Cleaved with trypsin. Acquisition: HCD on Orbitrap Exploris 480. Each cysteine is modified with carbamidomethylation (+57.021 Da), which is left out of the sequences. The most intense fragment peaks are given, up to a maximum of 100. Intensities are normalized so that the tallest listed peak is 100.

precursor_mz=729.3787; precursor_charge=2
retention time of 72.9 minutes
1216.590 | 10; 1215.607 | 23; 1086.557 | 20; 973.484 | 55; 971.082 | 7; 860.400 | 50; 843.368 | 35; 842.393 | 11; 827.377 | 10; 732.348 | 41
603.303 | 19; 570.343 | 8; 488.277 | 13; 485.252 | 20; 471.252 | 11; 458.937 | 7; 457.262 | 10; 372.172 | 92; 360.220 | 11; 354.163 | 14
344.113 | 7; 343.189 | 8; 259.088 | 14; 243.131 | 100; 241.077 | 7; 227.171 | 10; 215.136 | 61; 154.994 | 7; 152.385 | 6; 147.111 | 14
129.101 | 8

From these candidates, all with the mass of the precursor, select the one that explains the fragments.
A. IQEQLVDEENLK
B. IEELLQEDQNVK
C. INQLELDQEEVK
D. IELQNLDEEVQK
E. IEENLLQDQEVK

Answer: B (IEELLQEDQNVK). Matched b and y fragment ions: 2 for A, 11 for B, 1 for C, 3 for D and 4 for E.

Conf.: 0.99
Assignments: 129.101 -> y1-18 | 147.111 -> y1 | 215.136 -> a2 | 227.171 -> internal LL | 241.077 -> internal EE-18 | 243.131 -> b2 | 259.088 -> internal EE | 354.163 -> b3-18 | 360.220 -> y3 | 372.172 -> b3 | 457.262 -> a4 | 471.252 -> y4-17 | 485.252 -> b4 | 488.277 -> y4 | 603.303 -> y5 | 732.348 -> y6 | 842.393 -> y7-18 | 843.368 -> y7-17 | 860.400 -> y7 | 973.484 -> y8 | 1086.557 -> y9 | 1215.607 -> y10